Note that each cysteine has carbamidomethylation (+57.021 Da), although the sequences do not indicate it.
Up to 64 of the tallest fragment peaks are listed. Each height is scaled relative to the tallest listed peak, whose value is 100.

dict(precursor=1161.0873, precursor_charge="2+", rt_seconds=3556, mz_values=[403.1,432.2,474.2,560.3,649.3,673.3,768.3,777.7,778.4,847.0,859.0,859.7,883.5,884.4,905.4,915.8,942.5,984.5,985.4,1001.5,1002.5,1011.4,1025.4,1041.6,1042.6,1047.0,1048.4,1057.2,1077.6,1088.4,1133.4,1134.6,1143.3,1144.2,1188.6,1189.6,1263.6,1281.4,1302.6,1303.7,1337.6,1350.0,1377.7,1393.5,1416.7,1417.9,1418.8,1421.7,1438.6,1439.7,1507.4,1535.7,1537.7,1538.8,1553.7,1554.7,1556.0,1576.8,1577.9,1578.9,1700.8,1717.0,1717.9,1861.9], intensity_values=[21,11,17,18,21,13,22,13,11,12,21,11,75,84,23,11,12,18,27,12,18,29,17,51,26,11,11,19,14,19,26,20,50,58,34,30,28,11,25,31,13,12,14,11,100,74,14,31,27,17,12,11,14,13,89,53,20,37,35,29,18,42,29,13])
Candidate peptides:
- EYQALYHNNFGTPLLEQGAR (confidence 0.99)
Mods: none
Elemental formula: C104H153N29O32
Monoisotopic mass: 2320.1236 Da
Error: +15.7 ppm
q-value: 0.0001
Observed mass: 2320.160 Da
Annotation: 560.3 y5, 673.3 y6, 883.5 y8, 984.5 y9, 1041.6 y10, 1188.6 y11, 1302.6 y12, 1416.7 y13, 1553.7 y14, 1717.0 y15, 859.0 y15²⁺, 768.3 b6, 905.4 b7, 1133.4 b9, 1337.6 b11, 1438.6 b12, 1535.7 b13, 403.1 b3-H2O, 474.2 b4-H2O, 1002.5 b8-NH3, 1263.6 b10-NH3, 1042.6 y10+i, 1134.6 b9+i, 1189.6 y11+i, 1417.9 y13+i, 1439.7 b12+i, 1554.7 y14+i, 1717.9 y15+i

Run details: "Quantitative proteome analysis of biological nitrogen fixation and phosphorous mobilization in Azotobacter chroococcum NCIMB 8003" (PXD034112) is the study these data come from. Label-free quantitative proteomics of the free-living diazotroph Azotobacter chroococcum grown under nitrogen-fixing (diazotrophic) and/or phosphorus-mobilizing conditions. Cells were sampled at matched growth and consumption rates to compare proteome changes between conditions. The dataset was later reanalysed to test how statistical methods affect functional enrichment. Conditions of this sample: organism: Azotobacter chroococcum; strain: NCIMB 8003; material: cells. Enzyme used for proteolysis: trypsin. Acquired on Orbitrap Fusion with CID. The fragment scans are low resolution (about ±0.5 m/z).